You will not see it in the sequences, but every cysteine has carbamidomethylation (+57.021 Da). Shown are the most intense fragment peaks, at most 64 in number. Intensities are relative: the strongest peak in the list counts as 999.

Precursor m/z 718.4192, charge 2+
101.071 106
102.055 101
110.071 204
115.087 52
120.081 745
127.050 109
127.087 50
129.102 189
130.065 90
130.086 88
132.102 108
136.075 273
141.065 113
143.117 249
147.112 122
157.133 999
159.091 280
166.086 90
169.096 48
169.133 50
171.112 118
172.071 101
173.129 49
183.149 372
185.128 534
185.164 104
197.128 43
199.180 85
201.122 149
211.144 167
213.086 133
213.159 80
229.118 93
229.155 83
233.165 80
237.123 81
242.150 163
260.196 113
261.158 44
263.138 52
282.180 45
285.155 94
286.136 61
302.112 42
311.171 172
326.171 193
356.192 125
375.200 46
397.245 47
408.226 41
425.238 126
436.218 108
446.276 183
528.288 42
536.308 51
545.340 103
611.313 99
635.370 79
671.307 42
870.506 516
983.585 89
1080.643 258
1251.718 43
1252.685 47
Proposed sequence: AIGNPLPDIVWLK
ID confidence: high
Chemical formula: C69H110N16O17
Precursor mass error: +0.3 ppm
Explained intensity: 49%
Cleavages seen: 9 of 12
Observed mass: 1434.824 Da
Order not shown by the fragments: A1-I2, P7-I9
Peaks accounted for: y1-H2O = 129.102, y1-NH3 = 130.086, y1 = 147.112, a2 = 157.133, immonium W = 159.091, b2 = 185.128, b3 = 242.150, y2 = 260.196, internal IGN = 285.155, internal LPD = 326.171, b4 = 356.192, internal PDIV = 425.238, b5-NH3 = 436.218, y3 = 446.276, internal PLPDI = 536.308, y4 = 545.340, internal PDIVW = 611.313, internal PLPDIV = 635.370, y7 = 870.506, y8 = 983.585, y9 = 1080.643, y11 = 1251.718

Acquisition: Derived from Danio rerio. Sample details: material: whole larvae; time: 6 days post fertilization. Digested with trypsin. Mass spectrometer used: Q Exactive.